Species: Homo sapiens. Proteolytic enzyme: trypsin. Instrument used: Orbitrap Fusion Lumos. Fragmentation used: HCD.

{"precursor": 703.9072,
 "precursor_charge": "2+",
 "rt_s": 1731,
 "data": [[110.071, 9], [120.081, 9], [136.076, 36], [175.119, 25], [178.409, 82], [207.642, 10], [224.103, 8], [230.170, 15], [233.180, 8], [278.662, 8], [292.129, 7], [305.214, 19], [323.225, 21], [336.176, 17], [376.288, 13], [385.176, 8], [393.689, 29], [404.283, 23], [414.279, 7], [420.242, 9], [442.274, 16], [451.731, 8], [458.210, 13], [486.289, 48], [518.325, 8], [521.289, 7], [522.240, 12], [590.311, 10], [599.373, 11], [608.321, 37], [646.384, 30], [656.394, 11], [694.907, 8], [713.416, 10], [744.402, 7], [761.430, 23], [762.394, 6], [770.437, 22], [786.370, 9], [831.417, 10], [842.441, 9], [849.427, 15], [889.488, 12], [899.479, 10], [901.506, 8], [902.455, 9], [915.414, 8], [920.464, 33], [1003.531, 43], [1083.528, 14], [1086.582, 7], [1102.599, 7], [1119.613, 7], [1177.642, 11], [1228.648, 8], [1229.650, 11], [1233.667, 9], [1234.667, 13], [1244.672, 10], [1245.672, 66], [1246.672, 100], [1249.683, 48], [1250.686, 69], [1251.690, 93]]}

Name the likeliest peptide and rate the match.
- (tmtpro)-VNQPASFAIR [0.99]

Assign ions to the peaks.
120.08	imm(F)
175.12	y(1)
305.21	cleaved tag
376.29	a(1)
404.28	b(1)
518.33	b(2)
646.38	b(3)
694.91	p-H2O 2+
744.40	y(7)-NH3
761.43	y(7)
889.49	y(8)
901.51	b(6)
1003.53	y(9)
1119.61	b(8)

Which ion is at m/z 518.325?
m/z 518.325 is identified as b(2), representing the first 2 residues (VN), charge 1+.

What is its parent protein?
Filamin-B (FLNB, O75369), residues 2302 to 2311.